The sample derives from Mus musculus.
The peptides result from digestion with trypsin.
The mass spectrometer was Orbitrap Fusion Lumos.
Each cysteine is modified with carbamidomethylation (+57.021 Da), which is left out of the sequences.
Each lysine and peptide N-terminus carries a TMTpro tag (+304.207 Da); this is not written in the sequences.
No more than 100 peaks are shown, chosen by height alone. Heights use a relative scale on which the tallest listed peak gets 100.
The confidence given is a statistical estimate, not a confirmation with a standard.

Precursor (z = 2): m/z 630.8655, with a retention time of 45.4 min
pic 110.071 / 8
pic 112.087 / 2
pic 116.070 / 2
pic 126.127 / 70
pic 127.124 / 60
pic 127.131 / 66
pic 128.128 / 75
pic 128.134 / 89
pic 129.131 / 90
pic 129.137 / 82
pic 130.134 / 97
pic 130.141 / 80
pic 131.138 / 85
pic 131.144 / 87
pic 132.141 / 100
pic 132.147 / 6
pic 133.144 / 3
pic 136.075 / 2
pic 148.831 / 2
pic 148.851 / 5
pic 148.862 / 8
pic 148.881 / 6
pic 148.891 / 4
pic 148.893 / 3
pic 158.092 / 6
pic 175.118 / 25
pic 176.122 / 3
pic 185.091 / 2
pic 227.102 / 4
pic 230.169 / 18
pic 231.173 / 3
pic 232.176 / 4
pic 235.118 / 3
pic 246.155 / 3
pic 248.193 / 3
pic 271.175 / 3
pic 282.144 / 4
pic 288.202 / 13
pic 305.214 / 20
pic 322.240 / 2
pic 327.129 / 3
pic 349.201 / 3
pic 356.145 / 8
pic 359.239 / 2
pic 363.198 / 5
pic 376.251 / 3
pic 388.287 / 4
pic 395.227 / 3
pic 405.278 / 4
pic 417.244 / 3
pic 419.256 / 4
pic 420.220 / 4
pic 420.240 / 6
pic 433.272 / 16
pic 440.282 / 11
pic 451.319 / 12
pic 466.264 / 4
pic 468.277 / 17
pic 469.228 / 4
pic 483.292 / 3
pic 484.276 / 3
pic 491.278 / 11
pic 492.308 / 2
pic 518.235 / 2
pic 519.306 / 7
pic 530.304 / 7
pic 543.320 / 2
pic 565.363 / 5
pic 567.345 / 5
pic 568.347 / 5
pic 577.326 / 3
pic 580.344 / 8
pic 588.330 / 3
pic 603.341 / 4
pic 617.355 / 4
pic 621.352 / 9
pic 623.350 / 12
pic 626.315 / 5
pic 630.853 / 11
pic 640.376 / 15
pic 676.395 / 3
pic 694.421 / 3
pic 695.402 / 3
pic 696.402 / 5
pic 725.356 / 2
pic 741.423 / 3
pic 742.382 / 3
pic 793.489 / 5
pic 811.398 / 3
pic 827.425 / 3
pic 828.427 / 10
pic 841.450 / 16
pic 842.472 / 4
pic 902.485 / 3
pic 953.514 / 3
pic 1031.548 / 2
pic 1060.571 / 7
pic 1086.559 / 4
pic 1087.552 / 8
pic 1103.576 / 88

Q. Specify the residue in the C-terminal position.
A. R = arginine.

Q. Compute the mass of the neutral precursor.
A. With 1.00728 as the proton mass, (m/z − 1.00728) × 2 = 1259.716 Da.

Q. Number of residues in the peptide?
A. Length: 9 residues.

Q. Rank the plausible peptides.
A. NTTPPSLAR
Posterior probability: 99%
Lower-ranked matches: n/a

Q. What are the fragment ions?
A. 112.09 -> imm R-NH3 | 126.13 -> reporter ion | 127.12 -> reporter ion | 127.13 -> reporter ion | 128.13 -> reporter ion | 128.13 -> reporter ion | 129.13 -> reporter ion | 129.14 -> reporter ion | 130.13 -> reporter ion | 130.14 -> reporter ion | 131.14 -> reporter ion | 131.14 -> reporter ion | 132.14 -> reporter ion | 132.15 -> reporter ion | 133.14 -> reporter ion | 158.09 -> y1-NH3 | 175.12 -> y1 | 176.12 -> y1 isotope | 246.16 -> y2 | 305.21 -> cleaved tag | 359.24 -> y3 | 419.26 -> b1 | 492.31 -> a2 | 543.32 -> y5 | 603.34 -> b3-H2O | 621.35 -> b3 | 623.35 -> y6-NH3 | 640.38 -> y6 | 741.42 -> y7 | 842.47 -> y8 | 902.49 -> b6

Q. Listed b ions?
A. b1, b3 and b6.

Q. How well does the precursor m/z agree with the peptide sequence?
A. Calculated m/z 630.8652 implies an error of +0.5 ppm.